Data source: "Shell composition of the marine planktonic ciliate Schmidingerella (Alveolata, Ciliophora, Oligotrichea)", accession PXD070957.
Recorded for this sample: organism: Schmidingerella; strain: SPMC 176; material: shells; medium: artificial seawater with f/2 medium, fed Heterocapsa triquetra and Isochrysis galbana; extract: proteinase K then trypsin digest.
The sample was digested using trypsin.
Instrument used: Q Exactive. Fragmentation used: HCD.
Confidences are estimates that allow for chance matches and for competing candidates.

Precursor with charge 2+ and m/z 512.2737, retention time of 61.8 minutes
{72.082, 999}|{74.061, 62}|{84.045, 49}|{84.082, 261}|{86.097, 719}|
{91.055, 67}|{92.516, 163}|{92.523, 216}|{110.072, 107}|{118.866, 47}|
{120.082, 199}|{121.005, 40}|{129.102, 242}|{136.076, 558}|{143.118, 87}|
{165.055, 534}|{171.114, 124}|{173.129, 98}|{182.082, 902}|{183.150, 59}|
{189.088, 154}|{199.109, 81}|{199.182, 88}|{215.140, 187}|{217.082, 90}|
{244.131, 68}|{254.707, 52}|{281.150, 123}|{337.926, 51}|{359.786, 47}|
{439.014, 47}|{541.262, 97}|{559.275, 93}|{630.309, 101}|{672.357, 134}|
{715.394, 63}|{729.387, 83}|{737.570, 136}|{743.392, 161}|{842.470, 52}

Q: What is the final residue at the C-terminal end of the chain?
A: Tyrosine, Y.

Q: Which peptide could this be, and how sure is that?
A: SEDKVIAVY
How sure: 0.99

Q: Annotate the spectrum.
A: 72.082 -> imm. V | 84.045 -> imm. E-H2O | 84.082 -> imm. K-NH3 | 86.097 -> imm. L/I | 136.076 -> imm. Y | 143.118 -> internal-AV-CO | 171.114 -> internal-AV | 182.082 -> y1 | 189.088 -> a2 | 217.082 -> b2 | 244.131 -> internal-DK | 281.150 -> y2 | 541.262 -> b5-H2O | 559.275 -> b5 | 672.357 -> b6 | 743.392 -> b7 | 842.470 -> b8

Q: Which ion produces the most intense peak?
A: The ion imm. V gives the peak at m/z 72.082; it corresponds to the immonium ion of valine.

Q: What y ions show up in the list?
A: y1 and y2.

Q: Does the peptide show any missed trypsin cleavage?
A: Number missed: 1, directly after K4.